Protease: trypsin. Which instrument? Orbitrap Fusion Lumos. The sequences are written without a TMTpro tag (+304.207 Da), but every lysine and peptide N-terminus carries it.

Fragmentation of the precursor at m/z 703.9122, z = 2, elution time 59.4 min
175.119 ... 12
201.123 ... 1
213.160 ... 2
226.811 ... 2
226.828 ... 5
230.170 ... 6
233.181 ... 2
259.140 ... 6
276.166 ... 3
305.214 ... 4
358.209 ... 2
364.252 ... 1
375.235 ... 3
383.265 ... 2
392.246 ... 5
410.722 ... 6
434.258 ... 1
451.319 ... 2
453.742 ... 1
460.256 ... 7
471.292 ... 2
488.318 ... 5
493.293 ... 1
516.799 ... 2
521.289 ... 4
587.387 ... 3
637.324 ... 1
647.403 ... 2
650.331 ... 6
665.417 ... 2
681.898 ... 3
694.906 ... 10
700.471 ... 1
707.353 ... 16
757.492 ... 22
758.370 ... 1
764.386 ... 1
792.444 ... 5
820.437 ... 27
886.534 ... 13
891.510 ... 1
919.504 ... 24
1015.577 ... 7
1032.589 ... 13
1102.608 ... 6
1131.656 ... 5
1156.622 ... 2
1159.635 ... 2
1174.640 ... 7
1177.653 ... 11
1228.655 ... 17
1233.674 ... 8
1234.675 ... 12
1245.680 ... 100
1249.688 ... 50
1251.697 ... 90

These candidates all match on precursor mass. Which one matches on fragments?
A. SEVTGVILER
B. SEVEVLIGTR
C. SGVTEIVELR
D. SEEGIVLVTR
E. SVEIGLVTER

Answer: D

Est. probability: 99%
Annotated peaks: y1 (175.119), y2 (276.166), y3 (375.235), y4 (488.318), y5 (587.387), y6 (700.471), y7 (757.492), y8 (886.534), y9 (1015.577), b1 (392.246), b2 (521.289), b3 (650.331), b4 (707.353), b5 (820.437), b6 (919.504), b7 (1032.589), b8 (1131.656), y2-NH3 (259.140), y3-NH3 (358.209), y4-NH3 (471.292), a1 (364.252), a2 (493.293), a5 (792.444), a6 (891.510), parent-H2O 2+ (694.906), int(GIVL) (383.265), tag ion (305.214)